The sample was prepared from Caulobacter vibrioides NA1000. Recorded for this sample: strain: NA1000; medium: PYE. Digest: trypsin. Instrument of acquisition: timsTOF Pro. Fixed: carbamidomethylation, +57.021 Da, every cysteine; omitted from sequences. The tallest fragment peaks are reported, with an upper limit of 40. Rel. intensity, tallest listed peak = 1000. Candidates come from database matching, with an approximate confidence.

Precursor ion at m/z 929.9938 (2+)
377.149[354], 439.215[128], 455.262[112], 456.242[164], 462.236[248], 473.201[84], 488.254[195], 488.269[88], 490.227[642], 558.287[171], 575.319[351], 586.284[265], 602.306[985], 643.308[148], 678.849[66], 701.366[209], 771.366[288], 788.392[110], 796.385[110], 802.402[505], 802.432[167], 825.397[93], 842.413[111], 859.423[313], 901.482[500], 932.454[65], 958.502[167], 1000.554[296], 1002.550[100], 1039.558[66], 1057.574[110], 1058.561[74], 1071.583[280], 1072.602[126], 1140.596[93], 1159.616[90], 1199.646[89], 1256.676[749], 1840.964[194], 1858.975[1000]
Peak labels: y5 488.254, y6 602.306, y7 701.366, y8 802.402, y9 901.482, y10 1000.554, y11 1071.583, y12 1199.646, y13 1256.676, b3 377.149, b4 490.227, b7 788.392, b8 859.423, b9 958.502, b10 1057.574, b4-NH3 473.201, b5-NH3 586.284, b6-NH3 643.308, b7-NH3 771.366, b8-NH3 842.413, b10-H2O 1039.558, b11-H2O 1140.596, a4 462.236, prec 1858.975, internal DNLI 456.242
Top candidate: FDNLIGQAVVTVNGAANR
Confidence: 99%
Competing matches: nothing close
Modifications: none
Monoisotopic mass: 1857.9697 Da
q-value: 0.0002
From protein: Succinate dehydrogenase flavoprotein subunit (CCNA_03642, A0A0H3CCQ9)
Neutral mass: 1857.973 Da
Order taken from the database: F1-N3, G14-R18